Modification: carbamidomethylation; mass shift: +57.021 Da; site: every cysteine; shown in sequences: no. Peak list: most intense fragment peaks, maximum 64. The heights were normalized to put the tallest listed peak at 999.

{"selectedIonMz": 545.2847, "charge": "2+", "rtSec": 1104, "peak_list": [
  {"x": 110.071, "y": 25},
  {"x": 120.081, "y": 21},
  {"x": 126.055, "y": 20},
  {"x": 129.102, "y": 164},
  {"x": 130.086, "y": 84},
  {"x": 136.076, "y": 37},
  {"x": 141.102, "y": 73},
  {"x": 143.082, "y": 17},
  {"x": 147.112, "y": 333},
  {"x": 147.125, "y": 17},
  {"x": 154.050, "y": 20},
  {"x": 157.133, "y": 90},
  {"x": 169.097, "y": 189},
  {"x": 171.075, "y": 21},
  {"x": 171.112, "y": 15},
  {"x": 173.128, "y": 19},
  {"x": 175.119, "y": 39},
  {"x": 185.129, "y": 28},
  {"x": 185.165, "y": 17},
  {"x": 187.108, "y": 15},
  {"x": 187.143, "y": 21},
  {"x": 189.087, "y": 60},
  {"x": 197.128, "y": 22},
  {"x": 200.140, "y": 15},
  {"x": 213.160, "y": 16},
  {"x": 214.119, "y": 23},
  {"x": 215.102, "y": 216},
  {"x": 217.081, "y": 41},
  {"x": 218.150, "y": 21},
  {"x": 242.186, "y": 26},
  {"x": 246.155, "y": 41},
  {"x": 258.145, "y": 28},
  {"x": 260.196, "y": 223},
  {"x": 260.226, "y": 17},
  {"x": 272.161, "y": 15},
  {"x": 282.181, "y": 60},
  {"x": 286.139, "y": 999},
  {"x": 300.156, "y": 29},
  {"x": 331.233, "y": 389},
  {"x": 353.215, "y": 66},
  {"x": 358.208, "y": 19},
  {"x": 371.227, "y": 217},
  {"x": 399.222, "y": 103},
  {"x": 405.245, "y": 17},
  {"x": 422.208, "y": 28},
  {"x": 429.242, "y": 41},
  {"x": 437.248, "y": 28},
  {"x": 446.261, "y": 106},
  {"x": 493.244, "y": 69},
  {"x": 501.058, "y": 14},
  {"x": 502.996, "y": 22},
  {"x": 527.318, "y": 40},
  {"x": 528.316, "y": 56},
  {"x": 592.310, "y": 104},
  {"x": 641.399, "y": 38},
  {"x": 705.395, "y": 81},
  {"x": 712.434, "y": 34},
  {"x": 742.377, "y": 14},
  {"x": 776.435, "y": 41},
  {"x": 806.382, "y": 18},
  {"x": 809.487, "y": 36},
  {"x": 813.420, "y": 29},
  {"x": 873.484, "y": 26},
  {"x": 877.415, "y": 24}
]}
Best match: SEPAIVAGM(ox)AK
ID confidence: secure, 99%
Modifications: oxidation on M9
Molecular formula: C46H80N12O16S
Error: +1.1 ppm
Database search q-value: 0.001
Measured neutral mass: 1088.555 Da
Ions assigned: y1 = 147.11; y2 = 218.15; y4 = 422.21; y5 = 493.24; y6 = 592.31; y7 = 705.40; y8 = 776.44; y9 = 873.48; y9^2+ = 437.25; b2 = 217.08; y1-18 = 129.10; y1-17 = 130.09; y2-18 = 200.14; y4-64 = 358.21; y5-64 = 429.24; y6-64 = 528.32; y7-64 = 641.40; y8-64 = 712.43; y9-64 = 809.49; y9-64^2+ = 405.25; a2 = 189.09; a3 = 286.14; PA-28 internal = 141.10; AI-28 internal = 157.13; PA internal = 169.10; VA internal = 171.11; AI internal = 185.13; IV-28 internal = 185.17; IV internal = 213.16; PAI internal = 282.18

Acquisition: Digestion enzyme: trypsin. The fragmentation method was HCD, and the measurements were made on Q Exactive.